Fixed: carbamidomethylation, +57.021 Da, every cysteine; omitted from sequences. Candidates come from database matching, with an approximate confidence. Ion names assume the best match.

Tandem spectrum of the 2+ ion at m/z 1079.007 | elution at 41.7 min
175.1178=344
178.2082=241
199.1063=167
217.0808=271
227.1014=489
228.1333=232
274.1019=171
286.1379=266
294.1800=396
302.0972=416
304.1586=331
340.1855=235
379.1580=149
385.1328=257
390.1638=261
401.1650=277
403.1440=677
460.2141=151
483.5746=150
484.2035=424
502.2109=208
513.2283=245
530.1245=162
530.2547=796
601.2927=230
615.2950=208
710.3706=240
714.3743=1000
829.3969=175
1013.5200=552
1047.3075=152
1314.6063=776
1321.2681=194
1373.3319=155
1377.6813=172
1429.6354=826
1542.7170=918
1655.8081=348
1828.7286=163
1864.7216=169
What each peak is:
175.1178  y1
304.1586  y2
530.2547  y4
601.2927  y5
714.3743  y6
829.3969  y7
1013.5200  y9
1314.6063  y12
1429.6354  y13
1542.7170  y14
1655.8081  y15
217.0808  b2
274.1019  b3
403.1440  b4
502.2109  b5
615.2950  b6
513.2283  y4-NH3
385.1328  b4-H2O
484.2035  b5-H2O
710.3706  b7-H2O
199.1063  int. PE-CO
227.1014  int. PE
286.1379  int. GEV
302.0972  int. DGE
401.1650  int. DGEV
Candidate: TDGEVILDGEDLADLAPEER - 0.99
Modifications: none
Explained intensity: 78%
Bonds covered: 14 of 19
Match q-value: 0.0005
Species: Flavobacterium johnsoniae
Termini: one end was not made by the enzyme

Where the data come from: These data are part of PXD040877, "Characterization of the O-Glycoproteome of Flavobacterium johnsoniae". Biological source: Flavobacterium johnsoniae UW101. Recorded for this sample: strain: UW101; material: soluble fraction; extract: SDS-PAGE gel bands, trypsin digest. The digest was prepared with trypsin. What were the spectra measured on? Orbitrap Fusion Lumos.